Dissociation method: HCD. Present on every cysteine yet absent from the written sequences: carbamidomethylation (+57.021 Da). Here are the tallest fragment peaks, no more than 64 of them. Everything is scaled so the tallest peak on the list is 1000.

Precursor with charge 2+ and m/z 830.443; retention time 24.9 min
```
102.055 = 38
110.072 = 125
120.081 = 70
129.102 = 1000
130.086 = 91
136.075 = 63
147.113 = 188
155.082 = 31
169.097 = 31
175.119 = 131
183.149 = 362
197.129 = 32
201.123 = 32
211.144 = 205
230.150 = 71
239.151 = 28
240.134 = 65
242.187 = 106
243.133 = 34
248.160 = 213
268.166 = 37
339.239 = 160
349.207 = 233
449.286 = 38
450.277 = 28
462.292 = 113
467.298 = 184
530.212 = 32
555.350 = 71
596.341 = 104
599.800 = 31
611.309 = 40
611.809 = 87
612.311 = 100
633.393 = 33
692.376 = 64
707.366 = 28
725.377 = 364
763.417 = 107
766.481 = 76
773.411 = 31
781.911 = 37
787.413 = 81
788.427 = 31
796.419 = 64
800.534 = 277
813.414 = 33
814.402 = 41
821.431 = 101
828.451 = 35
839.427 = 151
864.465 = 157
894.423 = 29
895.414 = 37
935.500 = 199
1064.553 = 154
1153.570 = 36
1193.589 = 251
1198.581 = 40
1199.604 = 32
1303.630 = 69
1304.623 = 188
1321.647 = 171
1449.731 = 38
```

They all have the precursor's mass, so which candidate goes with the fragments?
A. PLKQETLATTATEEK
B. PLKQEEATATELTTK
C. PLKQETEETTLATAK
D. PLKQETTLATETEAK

Candidate B. b and y ions matched in the spectrum: 11 for A, 20 for B, 11 for C and 11 for D.

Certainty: 0.99
Matched peaks: y1 = 147.113, y2 = 248.160, y3 = 349.207, y4 = 462.292, y6 = 692.376, y7 = 763.417, y8 = 864.465, y9 = 935.500, y10 = 1064.553, y11 = 1193.589, y12 = 1321.647, y13 = 1449.731, y14^2 = 781.911, b2 = 211.144, b3 = 339.239, b4 = 467.298, b5 = 596.341, b6 = 725.377, b7 = 796.419, b11^2 = 599.800, y1-H2O = 129.102, y1-NH3 = 130.086, y2-H2O = 230.150, y12-H2O = 1303.630, y12-NH3 = 1304.623, b4-H2O = 449.286, b6-H2O = 707.366, a2 = 183.149, precursor-H2O^2 = 821.431, int(LK) = 242.187, int(EL) = 243.133, imm. E = 102.055